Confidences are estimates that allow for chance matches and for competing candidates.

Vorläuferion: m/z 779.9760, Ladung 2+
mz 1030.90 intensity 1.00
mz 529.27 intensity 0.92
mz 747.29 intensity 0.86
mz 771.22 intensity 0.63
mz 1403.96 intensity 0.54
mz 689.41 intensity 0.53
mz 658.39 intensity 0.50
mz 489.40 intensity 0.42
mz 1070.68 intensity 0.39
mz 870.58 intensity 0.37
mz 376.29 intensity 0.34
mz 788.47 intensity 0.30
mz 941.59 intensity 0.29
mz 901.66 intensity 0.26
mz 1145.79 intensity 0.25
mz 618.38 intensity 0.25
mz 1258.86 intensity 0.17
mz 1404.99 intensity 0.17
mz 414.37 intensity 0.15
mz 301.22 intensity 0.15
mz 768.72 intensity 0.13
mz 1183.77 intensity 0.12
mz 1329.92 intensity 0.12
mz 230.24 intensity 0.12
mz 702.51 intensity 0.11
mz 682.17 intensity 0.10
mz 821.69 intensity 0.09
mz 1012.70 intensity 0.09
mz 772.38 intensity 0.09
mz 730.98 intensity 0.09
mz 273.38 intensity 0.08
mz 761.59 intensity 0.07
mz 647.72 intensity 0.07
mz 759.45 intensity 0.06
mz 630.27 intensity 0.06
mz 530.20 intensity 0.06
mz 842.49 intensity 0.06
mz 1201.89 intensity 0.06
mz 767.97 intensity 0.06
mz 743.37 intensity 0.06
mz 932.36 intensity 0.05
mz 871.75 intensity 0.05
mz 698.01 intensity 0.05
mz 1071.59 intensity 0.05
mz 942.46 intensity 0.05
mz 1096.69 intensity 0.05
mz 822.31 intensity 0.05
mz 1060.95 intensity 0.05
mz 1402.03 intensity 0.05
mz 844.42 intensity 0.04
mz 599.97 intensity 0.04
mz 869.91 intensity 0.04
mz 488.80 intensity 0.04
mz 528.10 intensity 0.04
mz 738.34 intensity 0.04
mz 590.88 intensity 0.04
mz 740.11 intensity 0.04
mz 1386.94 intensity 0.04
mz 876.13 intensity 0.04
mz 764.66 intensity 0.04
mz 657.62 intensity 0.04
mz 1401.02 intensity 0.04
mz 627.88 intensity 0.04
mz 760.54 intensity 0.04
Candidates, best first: {"[TMT6plex]-ALDEIVAQ[Deamidated]LK[TMT6plex]": "almost certain"}
Modifications: a TMT 6/10/11-plex tag on the N-terminus, deamidation on Q8 and a TMT 6/10/11-plex tag on K10; Formula: C65[13C]8H125N13[15N]2O21; Precursor mass error: -0.6 ppm; Share of listed intensity explained: 67%; Protein: E3 ubiquitin-protein ligase HERC2 (PAPYR_6903, A0ABQ8UH86); Position in protein: 606-615; Measured neutral mass: 1557.937 Da
Annotation:
273.38	a1
301.22	b1
376.29	y1
414.37	b2
489.40	y2
529.27	b3
530.20	b3 iso1
618.38	y3
658.39	b4
689.41	y4
771.22	parent-H2O^2+
788.47	y5
842.49	a6
870.58	b6
871.75	b6 iso1
901.66	y6
941.59	b7
942.46	b7 iso1
1012.70	y7-H2O
1030.90	y7
1070.68	b8
1071.59	b8 iso1
1145.79	y8
1183.77	b9
1258.86	y9

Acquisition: The sample was prepared from Paratrimastix pyriformis. Sample conditions: material: cells; tmt channels: differential centrifugation subcellular fractions (LOPIT). Protease for the digest: trypsin. MS2 spectra: CID, acquired on Orbitrap Fusion. MS2 resolution: low (0.5 m/z tolerance).